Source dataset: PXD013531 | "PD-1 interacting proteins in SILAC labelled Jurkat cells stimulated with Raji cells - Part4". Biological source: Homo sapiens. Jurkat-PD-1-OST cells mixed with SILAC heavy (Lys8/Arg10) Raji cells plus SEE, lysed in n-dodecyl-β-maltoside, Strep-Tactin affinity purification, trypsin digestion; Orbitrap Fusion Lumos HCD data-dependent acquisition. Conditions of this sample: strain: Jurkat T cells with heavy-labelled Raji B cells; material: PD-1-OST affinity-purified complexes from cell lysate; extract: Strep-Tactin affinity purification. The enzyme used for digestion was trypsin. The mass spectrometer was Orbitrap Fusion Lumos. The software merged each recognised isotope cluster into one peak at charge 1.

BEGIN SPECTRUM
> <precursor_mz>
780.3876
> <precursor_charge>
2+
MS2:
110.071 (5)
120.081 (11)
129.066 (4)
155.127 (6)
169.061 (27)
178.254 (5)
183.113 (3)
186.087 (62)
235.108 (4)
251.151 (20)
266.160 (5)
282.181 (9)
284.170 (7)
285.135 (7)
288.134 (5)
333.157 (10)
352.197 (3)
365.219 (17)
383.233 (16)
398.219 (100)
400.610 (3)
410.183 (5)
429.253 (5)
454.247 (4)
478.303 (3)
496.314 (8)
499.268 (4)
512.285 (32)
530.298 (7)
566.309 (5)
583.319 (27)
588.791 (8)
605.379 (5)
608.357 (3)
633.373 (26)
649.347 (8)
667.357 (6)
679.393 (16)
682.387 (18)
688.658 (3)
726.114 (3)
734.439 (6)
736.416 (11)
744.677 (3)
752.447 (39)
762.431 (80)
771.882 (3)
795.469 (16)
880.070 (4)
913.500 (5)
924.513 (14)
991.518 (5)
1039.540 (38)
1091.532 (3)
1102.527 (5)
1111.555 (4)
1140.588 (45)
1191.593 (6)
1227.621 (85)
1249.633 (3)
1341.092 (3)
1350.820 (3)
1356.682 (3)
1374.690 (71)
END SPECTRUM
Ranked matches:
1. GQFSTDELVAEVEK[Label:13C(6)15N(2)] [99%]
Mods: a heavy SILAC label on K14
Molecular formula: C61[13C]6H106N14[15N]2O26
Mass error: +0.0 ppm
Bond coverage: 11 of 13
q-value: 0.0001
Order taken from the database: G1-Q2, E11-V12
Fragment matches: 1227.621 (y11), 1374.690 (y12), 186.087 (b2), 1140.588 (y10), 1039.540 (y9), 512.285 (y4), 169.061 (b2-NH3), 583.319 (y5), 682.387 (y6), 795.469 (y7), 924.513 (y8), 120.081 (imm(F)), 333.157 (b3), 284.170 (y2), 155.127 (y1), 266.160 (y2-H2O), 235.108 (int FS), 454.247 (y8-NH3^2), 771.882 (precursor-NH3^2), 1356.682 (y12-H2O)